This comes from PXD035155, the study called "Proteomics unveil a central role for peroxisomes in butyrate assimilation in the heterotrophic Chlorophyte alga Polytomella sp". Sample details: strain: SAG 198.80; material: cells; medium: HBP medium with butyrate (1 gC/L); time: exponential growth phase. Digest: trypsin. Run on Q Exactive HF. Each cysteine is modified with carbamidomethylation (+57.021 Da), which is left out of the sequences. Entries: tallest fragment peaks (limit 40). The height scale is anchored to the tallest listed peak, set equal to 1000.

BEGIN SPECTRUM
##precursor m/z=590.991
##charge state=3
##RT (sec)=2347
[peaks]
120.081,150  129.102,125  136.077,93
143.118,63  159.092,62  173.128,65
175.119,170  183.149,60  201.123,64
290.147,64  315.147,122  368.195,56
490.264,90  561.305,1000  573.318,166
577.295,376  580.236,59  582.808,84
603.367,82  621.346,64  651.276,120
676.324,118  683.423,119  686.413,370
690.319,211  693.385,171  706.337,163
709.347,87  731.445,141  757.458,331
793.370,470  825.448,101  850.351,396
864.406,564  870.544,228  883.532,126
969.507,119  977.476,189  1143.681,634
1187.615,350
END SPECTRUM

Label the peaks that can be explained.
175.119 = y1 +R, 490.264 = y4 +ESV, 577.295 = y5 +S, 706.337 = y6 +E, 793.370 = y7 +S, 864.406 = y8 +A, 1187.615 = y11 +PLL, 693.385 = y13^2 +VV, 368.195 = b4-H2O, 143.118 = a2

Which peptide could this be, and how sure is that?
1. AVNTVVPLLASESESVR (99%)

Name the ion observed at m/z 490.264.
Assignment for m/z 490.264: y4, i.e. the last 4 residues (ESVR), charge 1+.

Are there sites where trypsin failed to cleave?
None.

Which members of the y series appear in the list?
y1, y4, y5, y6, y7, y8, y11 and y13.